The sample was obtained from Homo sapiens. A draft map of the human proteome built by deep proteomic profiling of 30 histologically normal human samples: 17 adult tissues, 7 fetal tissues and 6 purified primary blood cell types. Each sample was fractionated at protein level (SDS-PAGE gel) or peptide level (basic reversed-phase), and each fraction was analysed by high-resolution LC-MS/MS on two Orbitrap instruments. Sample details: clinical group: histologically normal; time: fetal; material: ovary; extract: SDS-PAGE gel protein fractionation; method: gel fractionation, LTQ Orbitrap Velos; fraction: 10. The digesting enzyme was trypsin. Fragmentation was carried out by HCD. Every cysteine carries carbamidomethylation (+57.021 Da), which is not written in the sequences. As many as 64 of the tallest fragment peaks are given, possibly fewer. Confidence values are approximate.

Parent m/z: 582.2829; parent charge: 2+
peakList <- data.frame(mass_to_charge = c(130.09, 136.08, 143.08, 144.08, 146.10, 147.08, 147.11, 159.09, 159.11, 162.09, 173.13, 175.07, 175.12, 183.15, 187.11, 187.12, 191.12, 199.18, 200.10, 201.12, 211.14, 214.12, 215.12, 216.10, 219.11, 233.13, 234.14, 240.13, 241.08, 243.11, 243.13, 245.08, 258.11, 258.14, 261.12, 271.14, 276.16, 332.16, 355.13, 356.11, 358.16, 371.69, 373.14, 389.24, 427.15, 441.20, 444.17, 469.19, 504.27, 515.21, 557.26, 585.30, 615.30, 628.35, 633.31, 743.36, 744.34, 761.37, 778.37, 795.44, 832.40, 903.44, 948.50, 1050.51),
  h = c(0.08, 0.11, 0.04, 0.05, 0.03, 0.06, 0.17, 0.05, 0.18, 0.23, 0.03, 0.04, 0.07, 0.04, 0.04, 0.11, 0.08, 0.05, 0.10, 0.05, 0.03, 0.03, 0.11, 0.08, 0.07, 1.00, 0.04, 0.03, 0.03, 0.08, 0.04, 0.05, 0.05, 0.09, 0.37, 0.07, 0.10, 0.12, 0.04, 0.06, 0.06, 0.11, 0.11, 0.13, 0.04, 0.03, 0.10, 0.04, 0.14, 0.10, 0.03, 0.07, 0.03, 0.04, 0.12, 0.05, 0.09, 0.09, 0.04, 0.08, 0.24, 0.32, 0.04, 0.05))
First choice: [Acetyl]-AFAAQEDLEK
Confidence: 0.99
Modifications: acetylation on the N-terminus
Error: +0.5 ppm
Matched intensity: 65%
Cleavages seen: 9 of 9
From protein: Radixin (RDX, P35241)
Position in protein: 449-458
Precursor neutral mass: 1162.551 Da
Stretches of unproven order: none
Peak identities: 130.09 is y1-NH3+, 143.08 is internal AA, 147.11 is y1+, 191.12 is internal FA-CO, 200.10 is internal AQ, 219.11 is internal FA, 233.13 is a2+, 243.11 is b2-H2O+, 243.13 is internal LE, 245.08 is internal ED, 258.11 is internal QE, 258.14 is y2-H2O+, 261.12 is b2+, 271.14 is internal AAQ, 276.16 is y2+, 332.16 is b3+, 355.13 is internal QED-H2O, 358.16 is internal EDL, 373.14 is internal QED, 389.24 is y3+, 444.17 is internal AQED, 504.27 is y4+, 615.30 is y5-H2O+, 633.31 is y5+, 743.36 is y6-H2O+, 744.34 is y6-NH3+, 761.37 is y6+, 832.40 is y7+, 903.44 is y8+, 1050.51 is y9+